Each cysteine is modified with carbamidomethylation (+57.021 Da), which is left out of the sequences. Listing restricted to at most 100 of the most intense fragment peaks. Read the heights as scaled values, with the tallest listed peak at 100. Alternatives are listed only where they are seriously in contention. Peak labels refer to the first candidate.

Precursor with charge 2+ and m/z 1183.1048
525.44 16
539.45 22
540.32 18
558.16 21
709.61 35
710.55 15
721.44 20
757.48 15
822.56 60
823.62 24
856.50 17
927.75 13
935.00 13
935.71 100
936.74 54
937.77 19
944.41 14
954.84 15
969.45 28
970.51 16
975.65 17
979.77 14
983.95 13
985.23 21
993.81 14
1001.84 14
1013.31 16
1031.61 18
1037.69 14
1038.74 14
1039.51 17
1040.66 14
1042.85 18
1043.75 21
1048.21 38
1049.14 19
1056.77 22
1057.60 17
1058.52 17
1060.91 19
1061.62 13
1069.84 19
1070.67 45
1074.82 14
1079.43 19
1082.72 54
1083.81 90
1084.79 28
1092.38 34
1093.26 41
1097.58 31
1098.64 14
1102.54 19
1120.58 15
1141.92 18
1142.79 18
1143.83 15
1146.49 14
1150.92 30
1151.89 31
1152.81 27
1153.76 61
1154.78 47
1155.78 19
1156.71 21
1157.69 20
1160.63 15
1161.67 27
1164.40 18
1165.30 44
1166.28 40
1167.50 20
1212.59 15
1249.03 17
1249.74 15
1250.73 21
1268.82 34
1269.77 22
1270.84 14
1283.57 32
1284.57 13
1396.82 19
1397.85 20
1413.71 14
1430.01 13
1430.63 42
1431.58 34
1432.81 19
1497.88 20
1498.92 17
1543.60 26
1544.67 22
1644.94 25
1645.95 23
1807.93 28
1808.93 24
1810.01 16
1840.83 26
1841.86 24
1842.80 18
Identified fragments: 558.16 = y5, 721.44 = y6, 969.45 = y8, 1097.58 = y9, 1212.59 = y10, 1283.57 = y11, 1430.63 = y12, 1543.60 = y13, 1840.83 = y16, 985.23 = y17^2+, 525.44 = b5, 822.56 = b8, 935.71 = b9, 1082.72 = b10, 1153.76 = b11, 1268.82 = b12, 1396.82 = b13, 1497.88 = b14, 1644.94 = b15, 1807.93 = b16, 1250.73 = b12-H2O, 823.62 = b8 iso1, 936.74 = b9 iso1, 970.51 = y8 iso1, 1098.64 = y9 iso1, 1154.78 = b11 iso1, 1269.77 = b12 iso1, 1284.57 = y11 iso1, 1397.85 = b13 iso1, 1431.58 = y12 iso1, 1498.92 = b14 iso1, 1544.67 = y13 iso1, 1645.95 = b15 iso1, 1808.93 = b16 iso1, 1841.86 = y16 iso1
Rank 1: ILGLKPTVIFADQTM[Oxidation]YTGFAY [0.99]
Monoisotopic mass: 2364.2076 Da
Precursor mass error: -5.3 ppm
Specificity: one end was not made by the enzyme
Order not shown by the fragments: I1-L4, P6-V8, T17-Y21

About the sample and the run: Peptides were generated by digestion with trypsin. Data acquired on LTQ Orbitrap Velos. Low-resolution MS/MS; allow 0.5 m/z on fragment masses.